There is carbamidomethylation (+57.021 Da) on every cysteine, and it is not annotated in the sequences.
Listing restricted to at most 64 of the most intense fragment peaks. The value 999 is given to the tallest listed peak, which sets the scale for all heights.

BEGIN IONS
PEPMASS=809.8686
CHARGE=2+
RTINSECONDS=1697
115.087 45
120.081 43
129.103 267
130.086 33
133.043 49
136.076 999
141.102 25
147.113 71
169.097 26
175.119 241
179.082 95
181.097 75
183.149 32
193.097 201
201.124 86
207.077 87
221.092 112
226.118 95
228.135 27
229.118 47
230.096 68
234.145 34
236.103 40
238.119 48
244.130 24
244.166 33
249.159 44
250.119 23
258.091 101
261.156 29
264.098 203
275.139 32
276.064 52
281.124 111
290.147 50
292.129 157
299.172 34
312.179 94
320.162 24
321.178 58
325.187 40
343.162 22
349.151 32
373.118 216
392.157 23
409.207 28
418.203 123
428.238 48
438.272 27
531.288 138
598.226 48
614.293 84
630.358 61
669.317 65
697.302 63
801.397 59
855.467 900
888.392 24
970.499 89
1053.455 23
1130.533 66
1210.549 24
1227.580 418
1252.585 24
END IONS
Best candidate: [+43.0058]-GYQPCDPQVIQDR (99%)
Mods: carbamylation on the N-terminus | Formula: C67H103N21O24S | Theoretical neutral mass: 1617.7206 Da | Intensity explained: 69% | Cleavages seen: 10 of 12 | Protein: Spectrin beta chain, erythrocytic (SPTB, P11277) | Residues: 599-611 | Protein's organism: Homo sapiens
Annotation: 175.119 (y1), 290.147 (y2), 418.203 (y3), 531.288 (y4), 630.358 (y5), 855.467 (y7), 428.238 (y7^2), 970.499 (y8), 1130.533 (y9), 1227.580 (y10), 614.293 (y10^2), 264.098 (b2), 392.157 (b3), 1210.549 (y10-NH3), 669.317 (y11-H2O^2), 236.103 (a2), 226.118 (internal QP), 228.135 (internal QV), 230.096 (internal PC-CO), 258.091 (internal PC), 276.064 (internal CD), 292.129 (internal YQ), 325.187 (internal PQV), 373.118 (internal PCD), 438.272 (internal PQVI), 598.226 (internal PCDPQ), 697.302 (internal PCDPQV), 133.043 (immonium C(cam)), 136.076 (immonium Y)

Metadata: The sample comes from Homo sapiens. The sample: material: lung tissue; clinical group: adjacent non-tumor lung; method: label-free LC-MS/MS, Q Exactive, basic reversed-phase fractionation; fraction: bRPLC fraction 01. Proteins were digested with trypsin. Fragmentation technique: HCD.